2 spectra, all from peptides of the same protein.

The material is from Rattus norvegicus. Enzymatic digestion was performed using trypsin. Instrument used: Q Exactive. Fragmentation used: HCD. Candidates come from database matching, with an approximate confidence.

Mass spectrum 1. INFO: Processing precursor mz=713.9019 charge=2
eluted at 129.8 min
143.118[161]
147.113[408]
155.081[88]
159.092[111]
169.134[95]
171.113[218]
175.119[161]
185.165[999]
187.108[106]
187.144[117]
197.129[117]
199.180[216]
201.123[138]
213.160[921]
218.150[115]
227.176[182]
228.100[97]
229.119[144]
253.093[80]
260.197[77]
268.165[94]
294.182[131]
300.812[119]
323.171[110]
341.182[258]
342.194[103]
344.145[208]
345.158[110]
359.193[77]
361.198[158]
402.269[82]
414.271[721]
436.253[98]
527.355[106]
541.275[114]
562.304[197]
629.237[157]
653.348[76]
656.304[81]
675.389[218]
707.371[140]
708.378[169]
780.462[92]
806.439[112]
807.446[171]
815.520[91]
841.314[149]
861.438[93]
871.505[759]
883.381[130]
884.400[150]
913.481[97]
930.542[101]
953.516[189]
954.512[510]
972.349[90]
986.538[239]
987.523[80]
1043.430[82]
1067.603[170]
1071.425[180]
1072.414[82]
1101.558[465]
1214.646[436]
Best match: VLLDDPVLC[Carbamidomethyl]AIAK
Confidence in the match: high, 99%
Also possible: none
Peak assignments: y1 (147.113) | y2 (218.150) | y4 (402.269) | y5 (562.304) | y6 (675.389) | y8 (871.505) | y8++ (436.253) | y9 (986.538) | y10 (1101.558) | y11 (1214.646) | b2 (213.160) | b6 (653.348) | y2-NH3 (201.123) | a2 (185.165) | internal PV-CO (169.134) | internal PV (197.129) | internal LL-CO (199.180) | internal LL (227.176) | internal LD (229.119) | internal LDD (344.145) | internal LC[Carbamidomethyl]A (345.158)

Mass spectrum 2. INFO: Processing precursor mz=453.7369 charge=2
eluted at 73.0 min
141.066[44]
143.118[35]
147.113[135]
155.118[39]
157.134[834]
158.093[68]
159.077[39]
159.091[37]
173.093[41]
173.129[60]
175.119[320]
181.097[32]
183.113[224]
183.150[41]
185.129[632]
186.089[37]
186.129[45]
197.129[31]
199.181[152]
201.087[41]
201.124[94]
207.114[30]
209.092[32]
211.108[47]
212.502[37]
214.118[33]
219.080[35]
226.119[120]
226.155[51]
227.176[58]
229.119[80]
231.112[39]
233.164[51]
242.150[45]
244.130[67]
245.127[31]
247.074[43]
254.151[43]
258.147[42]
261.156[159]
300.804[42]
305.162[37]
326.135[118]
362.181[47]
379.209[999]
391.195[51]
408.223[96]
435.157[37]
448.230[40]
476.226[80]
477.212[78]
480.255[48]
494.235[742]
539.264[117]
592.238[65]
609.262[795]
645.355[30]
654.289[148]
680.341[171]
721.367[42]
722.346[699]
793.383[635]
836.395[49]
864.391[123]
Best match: IAIDN[Deamidated]GFR
Confidence in the match: high, 99%
Also possible: none
Peak assignments: y1 (175.119) | y3 (379.209) | y4 (494.235) | y5 (609.262) | y6 (722.346) | y7 (793.383) | b2 (185.129) | y1-NH3 (158.093) | y2-NH3 (305.162) | y3-NH3 (362.181) | y4-H2O (476.226) | y4-NH3 (477.212) | y5-NH3 (592.238) | a2 (157.134) | internal ID-CO (201.124) | internal ID (229.119)

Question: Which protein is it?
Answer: 3-alpha-hydroxysteroid dehydrogenase (Akr1c9, P23457).

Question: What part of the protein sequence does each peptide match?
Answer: IAIDNGFR (40-47), VLLDDPVLCAIAK (234-246).

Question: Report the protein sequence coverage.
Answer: Out of 322 residues, 21; that is 7%.